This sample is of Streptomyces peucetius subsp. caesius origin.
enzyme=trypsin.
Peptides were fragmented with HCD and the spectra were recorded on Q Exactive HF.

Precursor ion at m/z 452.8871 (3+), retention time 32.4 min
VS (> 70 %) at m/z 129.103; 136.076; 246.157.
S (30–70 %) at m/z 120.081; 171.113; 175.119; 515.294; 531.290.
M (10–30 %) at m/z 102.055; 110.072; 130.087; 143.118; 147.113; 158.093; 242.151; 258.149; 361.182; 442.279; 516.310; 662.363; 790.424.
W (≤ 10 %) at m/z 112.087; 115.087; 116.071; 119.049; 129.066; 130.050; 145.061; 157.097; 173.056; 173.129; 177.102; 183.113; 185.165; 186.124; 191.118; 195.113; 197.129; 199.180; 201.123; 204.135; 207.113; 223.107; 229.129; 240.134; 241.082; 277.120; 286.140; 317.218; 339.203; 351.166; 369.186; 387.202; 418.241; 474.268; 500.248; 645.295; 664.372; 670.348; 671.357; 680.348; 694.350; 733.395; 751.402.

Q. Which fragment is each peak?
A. 102.055 [a1] | 112.087 [R-NH3 immonium] | 120.081 [F immonium] | 136.076 [Y immonium] | 143.118 [internal-GL-CO] | 158.093 [y1-NH3] | 171.113 [internal-GL] | 175.119 [y1] | 229.129 [y2-NH3] | 240.134 [b2-H2O] | 246.157 [y2] | 277.120 [internal-FE] | 286.140 [internal-GLD] | 361.182 [y3] | 387.202 [b3-H2O] | 474.268 [y4] | 531.290 [y5] | 645.295 [b5-H2O] | 694.350 [y6]

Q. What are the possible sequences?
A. EKFEEYGLDAR (prob. 99%)

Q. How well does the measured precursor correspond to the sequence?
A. The expected m/z is 452.8859, making the error +2.7 ppm.

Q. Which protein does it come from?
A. uroporphyrinogen-III C-methyltransferase (OGH68_20800, A0ABY6I9I9), residues 344 to 354.

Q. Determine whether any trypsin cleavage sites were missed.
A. 1 left uncut: after K2.